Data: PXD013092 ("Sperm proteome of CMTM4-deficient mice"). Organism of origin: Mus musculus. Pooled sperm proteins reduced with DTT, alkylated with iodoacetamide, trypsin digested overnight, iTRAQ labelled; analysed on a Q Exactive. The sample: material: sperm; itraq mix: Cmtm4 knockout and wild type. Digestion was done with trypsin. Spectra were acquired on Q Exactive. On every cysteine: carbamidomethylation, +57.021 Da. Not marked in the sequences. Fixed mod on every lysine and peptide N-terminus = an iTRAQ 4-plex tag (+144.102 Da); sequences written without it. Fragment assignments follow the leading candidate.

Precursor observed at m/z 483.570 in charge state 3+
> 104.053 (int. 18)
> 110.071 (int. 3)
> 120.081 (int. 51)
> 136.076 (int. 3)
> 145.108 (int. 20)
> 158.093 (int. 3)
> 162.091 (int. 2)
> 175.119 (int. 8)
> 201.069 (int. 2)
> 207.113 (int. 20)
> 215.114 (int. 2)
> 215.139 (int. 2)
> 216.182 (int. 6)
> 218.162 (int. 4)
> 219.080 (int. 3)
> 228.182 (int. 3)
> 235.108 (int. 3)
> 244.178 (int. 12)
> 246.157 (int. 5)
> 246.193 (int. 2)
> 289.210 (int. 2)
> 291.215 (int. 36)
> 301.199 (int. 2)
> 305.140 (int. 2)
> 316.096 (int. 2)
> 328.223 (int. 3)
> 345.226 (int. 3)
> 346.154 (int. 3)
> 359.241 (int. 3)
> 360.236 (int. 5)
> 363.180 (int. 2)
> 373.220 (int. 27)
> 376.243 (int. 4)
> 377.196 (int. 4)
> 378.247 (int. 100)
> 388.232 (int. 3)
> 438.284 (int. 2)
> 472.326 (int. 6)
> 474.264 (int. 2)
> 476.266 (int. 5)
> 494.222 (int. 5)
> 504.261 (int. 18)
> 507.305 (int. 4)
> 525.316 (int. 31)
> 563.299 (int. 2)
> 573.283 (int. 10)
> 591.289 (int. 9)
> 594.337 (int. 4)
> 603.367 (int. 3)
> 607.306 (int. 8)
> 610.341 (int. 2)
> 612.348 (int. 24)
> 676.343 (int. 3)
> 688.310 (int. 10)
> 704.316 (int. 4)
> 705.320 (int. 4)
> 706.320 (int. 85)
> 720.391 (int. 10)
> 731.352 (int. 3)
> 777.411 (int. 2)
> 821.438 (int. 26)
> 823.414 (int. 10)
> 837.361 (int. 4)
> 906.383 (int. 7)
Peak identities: {"291.215": "y1 +K", "378.247": "y2 +S", "525.316": "y3 +F", "612.348": "y4 +S", "244.178": "b1 +V", "373.220": "b2 +E", "504.261": "b3 +M", "591.289": "b4 +S", "706.320": "b5 +D", "837.361": "b6 +M", "360.236": "y2-H2O", "507.305": "y3-H2O", "594.337": "y4-H2O", "573.283": "b4-H2O", "688.310": "b5-H2O", "906.383": "b7-H2O", "216.182": "a1", "345.226": "a2", "476.266": "a3", "563.299": "a4", "201.069": "internal MS-H2O", "207.113": "internal SF-CO", "219.080": "internal MS", "235.108": "internal SF", "104.053": "immonium M", "120.081": "immonium F", "145.108": "whole tag"}
Peptide call: VEMSDMSFSK
Probability correct: 99%
Modified residues: only the fixed ones
Intensity explained: 77%
Bonds covered: 9 of 9
Protein match: Beta-2-microglobulin (B2m, P01887)
Taxon: Mus musculus
Residues whose order the peaks leave open: none